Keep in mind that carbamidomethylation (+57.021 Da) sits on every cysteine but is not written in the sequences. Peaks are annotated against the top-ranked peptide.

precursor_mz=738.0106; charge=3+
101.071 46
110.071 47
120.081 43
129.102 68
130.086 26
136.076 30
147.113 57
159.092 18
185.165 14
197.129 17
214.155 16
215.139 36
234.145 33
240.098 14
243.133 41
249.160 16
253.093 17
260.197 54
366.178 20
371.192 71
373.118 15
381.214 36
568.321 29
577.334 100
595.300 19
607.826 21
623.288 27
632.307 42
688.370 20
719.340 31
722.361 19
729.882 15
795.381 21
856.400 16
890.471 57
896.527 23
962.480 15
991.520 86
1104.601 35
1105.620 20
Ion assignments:
y1 +K: 147.11
y2 +L: 260.20
y5 +PCD: 632.31
y6 +S: 719.34
y7 +H: 856.40
b5: 623.29
b6 +V: 722.36
y1-H2O: 129.10
y1-NH3: 130.09
a5: 595.30
internal DHL: 366.18
internal PCD: 373.12
imm. H: 110.07
imm. F: 120.08
imm. W: 159.09
Possible sequences:
1. WADHLVATNSFNHSPCDLK [0.90]
Chemical formula: C97H142N28O30S
Error: -3.1 ppm
Bonds covered: 7 of 18
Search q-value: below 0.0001
Source protein: SCP domain-containing protein (DPMN_150565, A0A9D4FDJ4)
Residues: 43-61
Order not fixed by the main ion series: W1-L5, A7-N12, P15-D17

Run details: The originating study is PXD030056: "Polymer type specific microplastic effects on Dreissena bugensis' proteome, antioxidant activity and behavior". This one is from Dreissena rostriformis bugensis. Sample details: material: digestive gland. Digestion was done with trypsin. Acquisition was done on Q Exactive HF-X.